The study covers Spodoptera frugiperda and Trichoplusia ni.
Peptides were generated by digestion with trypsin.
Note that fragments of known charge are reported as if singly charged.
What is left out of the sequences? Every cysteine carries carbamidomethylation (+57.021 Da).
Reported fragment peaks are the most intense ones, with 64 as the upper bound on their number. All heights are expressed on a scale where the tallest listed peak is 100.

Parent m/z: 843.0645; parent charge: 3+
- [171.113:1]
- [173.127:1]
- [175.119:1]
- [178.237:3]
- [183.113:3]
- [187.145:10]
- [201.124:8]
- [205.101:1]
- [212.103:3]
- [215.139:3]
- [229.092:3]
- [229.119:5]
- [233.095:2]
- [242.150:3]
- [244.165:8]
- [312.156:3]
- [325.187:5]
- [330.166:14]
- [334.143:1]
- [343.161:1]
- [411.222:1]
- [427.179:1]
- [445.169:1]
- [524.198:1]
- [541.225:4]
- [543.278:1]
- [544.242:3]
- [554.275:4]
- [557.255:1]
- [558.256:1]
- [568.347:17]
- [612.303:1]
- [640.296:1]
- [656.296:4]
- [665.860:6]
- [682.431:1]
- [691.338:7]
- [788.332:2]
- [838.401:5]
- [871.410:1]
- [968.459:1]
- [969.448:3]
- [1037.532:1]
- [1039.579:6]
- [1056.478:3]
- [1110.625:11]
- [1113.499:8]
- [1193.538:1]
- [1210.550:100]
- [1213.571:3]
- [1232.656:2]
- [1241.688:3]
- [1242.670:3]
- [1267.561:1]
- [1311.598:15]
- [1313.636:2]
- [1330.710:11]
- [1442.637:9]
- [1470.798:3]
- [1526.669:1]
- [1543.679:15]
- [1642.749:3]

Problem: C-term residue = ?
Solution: It is arginine (R).

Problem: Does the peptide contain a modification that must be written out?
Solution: Nope.

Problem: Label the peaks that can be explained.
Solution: 173.127 -> a2, 175.119 -> y1, 183.113 -> b2-H2O, 201.124 -> b2, 205.101 -> int. TM-CO, 229.092 -> int. NN, 229.119 -> int. VE, 233.095 -> int. TM, 312.156 -> b3-H2O, 330.166 -> b3, 334.143 -> int. TMT, 343.161 -> int. NVE, 427.179 -> b4-NH3, 445.169 -> int. SENN, 541.225 -> b5-NH3, 554.275 -> y4, 557.255 -> y9 2+, 558.256 -> b5, 640.296 -> b6-NH3, 656.296 -> y11 2+, 691.338 -> y5, 838.401 -> y6, 871.410 -> y15 2+, 969.448 -> y7, 1056.478 -> y8, 1113.499 -> y9, 1193.538 -> y10-NH3, 1210.550 -> y10, 1311.598 -> y11, 1442.637 -> y12, 1526.669 -> y13-NH3, 1543.679 -> y13, 1642.749 -> y14

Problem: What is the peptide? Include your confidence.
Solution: LSENNVEVVTMTPGSMFHMFTR
Chance of being right: 0.99

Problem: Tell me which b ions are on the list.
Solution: b2, b3 and b5.

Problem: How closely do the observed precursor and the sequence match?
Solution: theoretical_mz=843.0641; error=+0.4 ppm.